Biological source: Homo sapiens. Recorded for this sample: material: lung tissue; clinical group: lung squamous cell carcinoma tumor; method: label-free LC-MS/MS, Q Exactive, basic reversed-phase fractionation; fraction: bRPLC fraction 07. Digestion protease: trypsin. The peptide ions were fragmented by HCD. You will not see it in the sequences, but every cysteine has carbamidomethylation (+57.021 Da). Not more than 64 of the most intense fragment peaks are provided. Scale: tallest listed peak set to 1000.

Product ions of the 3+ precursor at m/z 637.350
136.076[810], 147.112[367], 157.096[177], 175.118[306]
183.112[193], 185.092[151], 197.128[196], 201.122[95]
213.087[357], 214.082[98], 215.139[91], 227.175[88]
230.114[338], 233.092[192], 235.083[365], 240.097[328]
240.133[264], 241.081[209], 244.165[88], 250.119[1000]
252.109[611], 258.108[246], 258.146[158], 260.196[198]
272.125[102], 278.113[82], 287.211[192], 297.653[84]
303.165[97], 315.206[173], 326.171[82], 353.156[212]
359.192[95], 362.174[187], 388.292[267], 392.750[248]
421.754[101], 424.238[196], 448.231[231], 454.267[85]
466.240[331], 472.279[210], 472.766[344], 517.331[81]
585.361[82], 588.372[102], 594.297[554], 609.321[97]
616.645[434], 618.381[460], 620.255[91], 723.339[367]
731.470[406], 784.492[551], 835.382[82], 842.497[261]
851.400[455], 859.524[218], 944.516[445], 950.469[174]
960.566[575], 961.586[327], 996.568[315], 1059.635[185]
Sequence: NHTLQEQVTQLTEKLK 99%
Modifications: none
Molecular formula: C82H140N24O28
Monoisotopic mass: 1909.0269 Da
Intensity explained: 54%
Bonds covered: 14 of 15
Protein match: Early endosome antigen 1 (EEA1, Q15075)
Taxon: Homo sapiens
Neutral mass: 1909.028 Da
Order taken from the database: N1-H2
Matched peaks:
y1 147.11
internal-VT-H2O 183.11
internal-TL-H2O 197.13
internal-VT 201.12
internal-TL 215.14
internal-TQ 230.11
b2-NH3 235.08
internal-QE-H2O 240.10
internal-EK-H2O 240.13
b2 252.11
internal-QE 258.11
internal-EK 258.15
y2 260.20
b5^2+ 297.65
b3 353.16
internal-TEK 359.19
b6^2+ 362.17
y3 388.29
y7-NH3^2+ 421.75
b4-H2O 448.23
b4 466.24
y8-NH3^2+ 472.28
y4 517.33
b5 594.30
y5 618.38
b6 723.34
y6 731.47
y7-NH3 842.50
b7 851.40
y7 859.52
b8 950.47
y8 960.57
y9 1059.64